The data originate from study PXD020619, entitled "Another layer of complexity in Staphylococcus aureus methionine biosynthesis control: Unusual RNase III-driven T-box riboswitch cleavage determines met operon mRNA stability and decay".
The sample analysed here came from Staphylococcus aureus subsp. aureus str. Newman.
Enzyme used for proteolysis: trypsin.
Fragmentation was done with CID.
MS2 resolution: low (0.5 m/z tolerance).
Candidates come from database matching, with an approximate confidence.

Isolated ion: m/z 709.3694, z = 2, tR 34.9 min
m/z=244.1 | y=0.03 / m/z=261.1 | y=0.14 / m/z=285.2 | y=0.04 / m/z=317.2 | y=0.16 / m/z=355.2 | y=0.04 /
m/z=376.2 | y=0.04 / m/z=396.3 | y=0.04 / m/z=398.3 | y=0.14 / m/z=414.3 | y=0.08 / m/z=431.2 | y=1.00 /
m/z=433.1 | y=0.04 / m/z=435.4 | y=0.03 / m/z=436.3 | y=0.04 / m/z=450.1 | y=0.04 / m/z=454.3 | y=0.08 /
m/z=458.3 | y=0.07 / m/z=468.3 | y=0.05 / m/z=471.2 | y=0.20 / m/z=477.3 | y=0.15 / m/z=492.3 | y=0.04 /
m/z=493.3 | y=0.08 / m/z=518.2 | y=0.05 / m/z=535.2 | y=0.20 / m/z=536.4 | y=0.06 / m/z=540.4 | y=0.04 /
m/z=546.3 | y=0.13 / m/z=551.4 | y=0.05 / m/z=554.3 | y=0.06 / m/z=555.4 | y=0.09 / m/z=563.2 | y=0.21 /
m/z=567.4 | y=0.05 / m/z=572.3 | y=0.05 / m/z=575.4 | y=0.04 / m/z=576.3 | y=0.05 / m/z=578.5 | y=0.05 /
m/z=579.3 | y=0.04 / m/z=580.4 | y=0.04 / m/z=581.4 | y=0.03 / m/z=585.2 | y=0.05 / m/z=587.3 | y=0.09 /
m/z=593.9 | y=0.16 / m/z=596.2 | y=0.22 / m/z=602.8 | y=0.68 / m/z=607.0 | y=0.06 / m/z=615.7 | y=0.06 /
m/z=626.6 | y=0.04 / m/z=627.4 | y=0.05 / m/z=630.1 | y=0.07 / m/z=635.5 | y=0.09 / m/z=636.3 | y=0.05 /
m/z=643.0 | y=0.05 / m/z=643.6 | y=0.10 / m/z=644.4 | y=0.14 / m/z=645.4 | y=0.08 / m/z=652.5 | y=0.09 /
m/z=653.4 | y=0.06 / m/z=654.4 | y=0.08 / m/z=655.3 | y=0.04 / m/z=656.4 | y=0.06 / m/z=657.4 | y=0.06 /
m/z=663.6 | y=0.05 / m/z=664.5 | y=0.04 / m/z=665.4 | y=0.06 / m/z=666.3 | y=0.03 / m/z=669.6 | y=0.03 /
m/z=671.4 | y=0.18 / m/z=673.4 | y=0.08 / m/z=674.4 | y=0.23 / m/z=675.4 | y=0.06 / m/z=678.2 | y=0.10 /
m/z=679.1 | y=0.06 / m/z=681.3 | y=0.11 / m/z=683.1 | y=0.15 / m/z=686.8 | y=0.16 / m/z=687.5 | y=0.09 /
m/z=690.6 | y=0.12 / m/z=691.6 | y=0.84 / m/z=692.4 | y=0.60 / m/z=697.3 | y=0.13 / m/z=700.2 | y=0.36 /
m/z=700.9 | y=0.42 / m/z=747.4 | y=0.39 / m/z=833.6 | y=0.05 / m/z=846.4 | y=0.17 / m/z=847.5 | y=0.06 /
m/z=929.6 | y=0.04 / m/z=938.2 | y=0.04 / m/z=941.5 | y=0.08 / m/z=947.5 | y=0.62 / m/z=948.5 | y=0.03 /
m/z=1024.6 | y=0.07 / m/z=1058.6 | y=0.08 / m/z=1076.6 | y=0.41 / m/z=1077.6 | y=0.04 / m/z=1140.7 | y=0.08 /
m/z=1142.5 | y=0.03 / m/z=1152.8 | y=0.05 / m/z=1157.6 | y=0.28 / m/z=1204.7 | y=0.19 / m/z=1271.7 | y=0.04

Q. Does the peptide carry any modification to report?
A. Modifications to report: none.

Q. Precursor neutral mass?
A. Computed: 1416.724 Da. Method: (m/z − 1.00728) × 2.

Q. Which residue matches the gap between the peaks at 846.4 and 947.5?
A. The residue mass of threonine (T) is 101.0, which matches the gap of 101.1.

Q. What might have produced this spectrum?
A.
1. NVKETVGNVTDNK [99%]

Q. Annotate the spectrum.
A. {"y11++": 602.8, "y9+": 947.5, "y10+": 1076.6, "y7+": 747.4, "parent-H2O++": 700.2, "b11+": 1157.6, "b4+": 471.2, "y11+": 1204.7, "b6+": 671.4, "y8+": 846.4, "y11-H2O++": 593.9, "y4+": 477.3, "y2+": 261.1, "b5-NH3+": 555.4, "y12++": 652.5, "y10-H2O+": 1058.6, "b9+": 941.5, "b6-NH3+": 654.4, "b4-NH3+": 454.3, "y6-NH3+": 673.4, "b11-NH3+": 1140.7, "b10-H2O+": 1024.6, "y8+ isotope": 847.5, "b5-H2O+": 554.3, "y5+": 576.3, "b5+": 572.3, "b12+": 1271.7, "b6-NH3+ isotope": 655.3, "y10+ isotope": 1077.6, "y3+": 376.2, "y9+ isotope": 948.5}

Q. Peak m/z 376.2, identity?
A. mz=376.2; ion=y3+; description=the last 3 residues (DNK), charge 1+